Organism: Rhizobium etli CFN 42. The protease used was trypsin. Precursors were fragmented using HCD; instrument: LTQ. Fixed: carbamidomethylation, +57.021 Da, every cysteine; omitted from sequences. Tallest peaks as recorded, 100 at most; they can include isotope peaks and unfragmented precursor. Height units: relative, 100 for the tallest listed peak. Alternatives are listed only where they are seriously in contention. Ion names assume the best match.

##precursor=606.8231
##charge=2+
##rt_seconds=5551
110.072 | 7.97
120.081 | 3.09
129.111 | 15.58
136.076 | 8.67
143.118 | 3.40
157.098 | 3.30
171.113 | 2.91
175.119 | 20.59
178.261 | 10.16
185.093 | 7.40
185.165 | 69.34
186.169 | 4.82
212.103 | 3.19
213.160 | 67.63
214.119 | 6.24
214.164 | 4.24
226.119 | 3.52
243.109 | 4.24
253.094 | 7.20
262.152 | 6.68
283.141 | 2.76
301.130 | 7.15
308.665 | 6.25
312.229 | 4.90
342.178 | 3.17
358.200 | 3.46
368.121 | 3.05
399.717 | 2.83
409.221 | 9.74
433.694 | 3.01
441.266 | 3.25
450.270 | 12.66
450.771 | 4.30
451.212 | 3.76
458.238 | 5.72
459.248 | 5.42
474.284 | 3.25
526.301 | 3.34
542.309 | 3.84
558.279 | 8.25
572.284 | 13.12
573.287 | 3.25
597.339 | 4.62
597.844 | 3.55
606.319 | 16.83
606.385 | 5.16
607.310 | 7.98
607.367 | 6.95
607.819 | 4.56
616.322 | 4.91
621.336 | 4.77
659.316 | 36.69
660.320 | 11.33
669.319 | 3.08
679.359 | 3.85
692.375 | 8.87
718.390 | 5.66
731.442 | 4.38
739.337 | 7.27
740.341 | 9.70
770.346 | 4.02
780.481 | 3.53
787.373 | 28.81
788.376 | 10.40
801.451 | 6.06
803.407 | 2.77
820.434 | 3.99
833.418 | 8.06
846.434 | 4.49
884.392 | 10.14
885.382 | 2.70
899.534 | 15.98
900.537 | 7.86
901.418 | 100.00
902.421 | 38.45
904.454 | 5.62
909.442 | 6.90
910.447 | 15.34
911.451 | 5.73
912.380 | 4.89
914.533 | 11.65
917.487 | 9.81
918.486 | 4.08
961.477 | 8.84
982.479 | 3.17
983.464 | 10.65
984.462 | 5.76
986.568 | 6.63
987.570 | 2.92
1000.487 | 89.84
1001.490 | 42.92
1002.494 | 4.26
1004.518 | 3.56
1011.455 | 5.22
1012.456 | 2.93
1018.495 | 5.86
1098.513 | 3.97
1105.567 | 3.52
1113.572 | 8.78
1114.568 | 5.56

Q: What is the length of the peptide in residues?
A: 10 residues.

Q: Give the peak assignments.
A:
m/z 901.42: y7
m/z 1000.49: y8
m/z 185.17: a2
m/z 213.16: b2
m/z 1001.49: y8 iso1
m/z 902.42: y7 iso1
m/z 659.32: y5
m/z 787.37: y6
m/z 175.12: y1
m/z 572.28: y4
m/z 660.32: y5 iso1
m/z 983.46: y8-NH3
m/z 788.38: y6 iso1
m/z 884.39: y7-NH3
m/z 409.22: y3
m/z 1113.57: y9
m/z 136.08: imm(Y)
m/z 262.15: y2
m/z 214.12: int(VN)
m/z 984.46: y8-NH3 iso1
m/z 1114.57: y9 iso1
m/z 312.23: b3
m/z 186.17: a2 iso1
m/z 1002.49: y8 iso2
m/z 214.16: b2 iso1
m/z 243.11: int(NQ)
m/z 770.35: y6-NH3
m/z 451.21: y7++
m/z 573.29: y4 iso1
m/z 342.18: int(VNQ)
m/z 982.48: y8-H2O
m/z 120.08: imm(F)

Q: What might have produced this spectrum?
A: VLVNQSYFSR
How sure: 0.99

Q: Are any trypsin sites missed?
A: No missed sites.